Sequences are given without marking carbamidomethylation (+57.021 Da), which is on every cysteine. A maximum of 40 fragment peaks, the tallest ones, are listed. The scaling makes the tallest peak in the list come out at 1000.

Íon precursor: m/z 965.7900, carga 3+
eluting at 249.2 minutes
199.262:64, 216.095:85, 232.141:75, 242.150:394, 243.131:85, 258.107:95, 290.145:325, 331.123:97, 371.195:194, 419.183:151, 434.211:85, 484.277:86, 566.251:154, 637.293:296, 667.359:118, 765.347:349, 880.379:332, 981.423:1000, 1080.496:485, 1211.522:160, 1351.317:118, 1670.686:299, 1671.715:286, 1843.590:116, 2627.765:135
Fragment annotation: {"y2 +DR": 290.15, "y3 +E": 419.18, "y4 +F": 566.25, "y5 +A": 637.29, "y6 +Q": 765.35, "y7 +D": 880.38, "y8 +T": 981.42, "y9 +V": 1080.50, "y10 +M": 1211.52, "y15": 1670.69, "b2 +LQ": 242.15, "b3 +E": 371.20, "b4 +L": 484.28, "int(GTG)": 216.10, "int(EL)": 243.13, "int(QE)": 258.11, "int(GTGD)": 331.12}
Possible identities:
- LQELESLIAN(+0.98)LGTGDEMVTDQAFEDR - 75%
- LQELESLIANLGTGDEMVTDQAFEDR via the M+1 peak - 20%
Source protein: Laminin subunit gamma-1 (LAMC1, P11047) | Location: 1049-1074

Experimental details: This one is from Homo sapiens. The protease here was trypsin. Fragmentation used: HCD.